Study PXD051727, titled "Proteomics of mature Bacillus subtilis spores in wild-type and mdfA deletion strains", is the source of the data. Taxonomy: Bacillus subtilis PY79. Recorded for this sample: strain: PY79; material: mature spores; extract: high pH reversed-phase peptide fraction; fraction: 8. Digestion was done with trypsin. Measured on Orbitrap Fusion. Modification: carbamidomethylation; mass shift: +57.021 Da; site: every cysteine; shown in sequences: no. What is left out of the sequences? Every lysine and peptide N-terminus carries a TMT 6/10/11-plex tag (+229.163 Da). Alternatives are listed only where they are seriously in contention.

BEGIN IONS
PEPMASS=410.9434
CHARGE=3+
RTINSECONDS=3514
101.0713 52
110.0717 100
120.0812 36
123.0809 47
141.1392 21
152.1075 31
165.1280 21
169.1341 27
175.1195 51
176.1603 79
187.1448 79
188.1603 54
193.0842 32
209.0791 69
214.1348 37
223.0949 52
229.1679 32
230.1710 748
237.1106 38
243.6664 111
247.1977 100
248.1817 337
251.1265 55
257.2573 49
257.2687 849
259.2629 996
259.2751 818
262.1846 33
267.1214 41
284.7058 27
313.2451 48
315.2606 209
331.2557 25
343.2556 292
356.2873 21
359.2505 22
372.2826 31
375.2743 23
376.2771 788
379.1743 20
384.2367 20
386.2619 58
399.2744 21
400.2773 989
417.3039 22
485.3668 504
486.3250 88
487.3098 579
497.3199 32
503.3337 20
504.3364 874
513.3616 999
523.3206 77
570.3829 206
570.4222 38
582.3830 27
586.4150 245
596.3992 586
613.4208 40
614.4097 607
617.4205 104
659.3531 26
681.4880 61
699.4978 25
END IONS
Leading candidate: IGLTIQK
Match confidence: 0.99
PTMs: only the fixed ones; Mass error: -2.4 ppm; Matched intensity: 61%; Bond coverage: 6 of 6; Source protein: Peptide chain release factor 1 (prfA, P45872); Protein's organism: Bacillus subtilis; Observed mass: 1229.808 Da; Residues whose order the peaks leave open: none
Peak identities:
Imm-Q 101.0713
tag ion 230.1710
a1 315.2606
b1 343.2556
y1-NH3 359.2505
a2 372.2826
y1 376.2771
b2 400.2773
a3 485.3668
y2-H2O 486.3250
y2-NH3 487.3098
y2 504.3364
b3 513.3616
a4 586.4150
b4-H2O 596.3992
b4 614.4097
y3 617.4205